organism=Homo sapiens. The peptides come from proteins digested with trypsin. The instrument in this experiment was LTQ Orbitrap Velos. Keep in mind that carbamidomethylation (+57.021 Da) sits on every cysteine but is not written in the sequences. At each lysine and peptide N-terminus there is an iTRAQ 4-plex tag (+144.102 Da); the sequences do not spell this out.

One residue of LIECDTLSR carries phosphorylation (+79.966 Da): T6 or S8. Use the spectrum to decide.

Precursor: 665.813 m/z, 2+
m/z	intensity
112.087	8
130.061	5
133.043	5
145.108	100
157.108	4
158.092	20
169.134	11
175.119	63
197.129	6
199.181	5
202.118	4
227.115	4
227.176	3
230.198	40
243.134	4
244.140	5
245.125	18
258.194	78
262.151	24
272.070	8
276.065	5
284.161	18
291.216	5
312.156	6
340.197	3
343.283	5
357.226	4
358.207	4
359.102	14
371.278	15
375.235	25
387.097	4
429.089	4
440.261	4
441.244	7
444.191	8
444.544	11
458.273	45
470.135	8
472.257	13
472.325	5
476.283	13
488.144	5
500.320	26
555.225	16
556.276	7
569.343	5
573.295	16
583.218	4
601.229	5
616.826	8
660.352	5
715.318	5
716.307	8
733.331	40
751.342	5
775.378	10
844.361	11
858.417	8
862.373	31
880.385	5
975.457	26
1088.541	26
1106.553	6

y2 at 262.151 and y3 at 375.235 can be matched with the modification on T6, but not with it on S8. Modification site T6, peptide LIECDT[+79.9663]LSR.

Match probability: 0.99
Assigned peaks:
| m/z | ion |
|---|---|
| 112.087 | immonium R-NH3 |
| 133.043 | immonium C(cam) |
| 145.108 | tag ion |
| 157.108 | y1-H2O |
| 158.092 | y1-NH3 |
| 175.119 | y1 |
| 230.198 | a1 |
| 243.134 | int(IE) |
| 244.140 | y2-H2O |
| 245.125 | y2-NH3 |
| 258.194 | b1 |
| 262.151 | y2 |
| 276.065 | int(CD) |
| 343.283 | a2 |
| 357.226 | y3-H2O |
| 358.207 | y3-NH3 |
| 371.278 | b2 |
| 375.235 | y3 |
| 458.273 | y4-H3PO4 |
| 472.325 | a3 |
| 500.320 | b3 |
| 573.295 | y5-H3PO4 |
| 616.826 | precursor-H3PO4 2+ |
| 660.352 | b4 |
| 733.331 | y6-H3PO4 |
| 775.378 | b5 |
| 858.417 | b6-H3PO4 |
| 862.373 | y7-H3PO4 |
| 975.457 | y8-H3PO4 |